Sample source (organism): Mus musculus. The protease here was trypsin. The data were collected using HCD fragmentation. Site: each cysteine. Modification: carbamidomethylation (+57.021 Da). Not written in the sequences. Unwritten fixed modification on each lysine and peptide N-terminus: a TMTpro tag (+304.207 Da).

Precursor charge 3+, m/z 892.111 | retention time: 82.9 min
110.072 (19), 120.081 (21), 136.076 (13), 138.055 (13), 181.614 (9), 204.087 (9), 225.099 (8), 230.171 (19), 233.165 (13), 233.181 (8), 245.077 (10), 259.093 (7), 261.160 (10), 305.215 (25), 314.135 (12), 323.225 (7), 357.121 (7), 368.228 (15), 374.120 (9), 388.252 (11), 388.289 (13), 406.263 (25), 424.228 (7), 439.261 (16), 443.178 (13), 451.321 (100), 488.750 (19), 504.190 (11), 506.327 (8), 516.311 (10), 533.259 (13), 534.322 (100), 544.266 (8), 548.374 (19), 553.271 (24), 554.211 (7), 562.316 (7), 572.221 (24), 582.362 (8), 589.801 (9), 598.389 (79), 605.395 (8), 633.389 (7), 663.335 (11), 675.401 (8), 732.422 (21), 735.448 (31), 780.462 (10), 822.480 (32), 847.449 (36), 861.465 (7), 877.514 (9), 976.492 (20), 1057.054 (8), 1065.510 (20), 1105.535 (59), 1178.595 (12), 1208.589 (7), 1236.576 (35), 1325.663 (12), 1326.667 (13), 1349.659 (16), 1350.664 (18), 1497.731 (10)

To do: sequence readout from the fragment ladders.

In neutral form, the 3+ precursor at m/z 892.111 has a mass of 2673.311 Da.

We read the y series from the C-terminus, starting from water plus a proton (19.018):
y1 451.321: +432.303 = K(+304.21)
y2 598.389: +147.068 = F
y3 735.448: +137.059 = H
y4 822.480: +87.032 = S
y5 1065.510: +243.030 = Y(+79.97)
y6 1178.595: +113.085 = L/I
y7 1325.663: +147.068 = F
MH+ - last y ion: 1348.66 = residues not identified by this step

Starting from a proton (1.007), the b series reads from the N-terminus:
b1 406.263: +405.256 = T with the terminal +304.21
b2 534.322: +128.059 = Q
b4 732.422: +198.100 = a gap that may be P + T (this step gives no order)
b5 847.449: +115.027 = D
b6 976.492: +129.043 = E
b7 1105.535: +129.043 = E
b8 1236.576: +131.041 = M
b9 1349.659: +113.083 = L/I

These steps get as far as TQ[198.100]DEEMLFLY(ph)SHFK, leaving the gaps open. I and L are not distinguished.

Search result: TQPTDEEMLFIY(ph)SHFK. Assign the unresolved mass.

- PT: calculated 198.100, observed 198.100
Whole peptide: calculated 2673.305 Da, measured 2673.311.

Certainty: 99%
Ions assigned: y1 = 451.321, y2 = 598.389, y3 = 735.448, y3 2+ = 368.228, y4 = 822.480, y5 = 1065.510, y5 2+ = 533.259, y6 = 1178.595, y6 2+ = 589.801, y7 = 1325.663, y7 2+ = 663.335, b1 = 406.263, b2 = 534.322, b4 = 732.422, b5 = 847.449, b6 = 976.492, b7 = 1105.535, b8 = 1236.576, b9 = 1349.659, b2-H2O = 516.311, a2 = 506.327, a8 = 1208.589, int. SH = 225.099, int. LF-CO = 233.165, int. DE = 245.077, int. EE = 259.093, int. LF = 261.160, int. PTD = 314.135, int. IY(ph) = 357.121, int. DEE = 374.120, int. PTDE = 443.178, int. FIY(ph) = 504.190, int. PTDEE = 572.221, imm(H) = 110.072, imm(F) = 120.081, imm(Y) = 136.076, whole tag = 305.215, y7 iso1 = 1326.667, b9 iso1 = 1350.664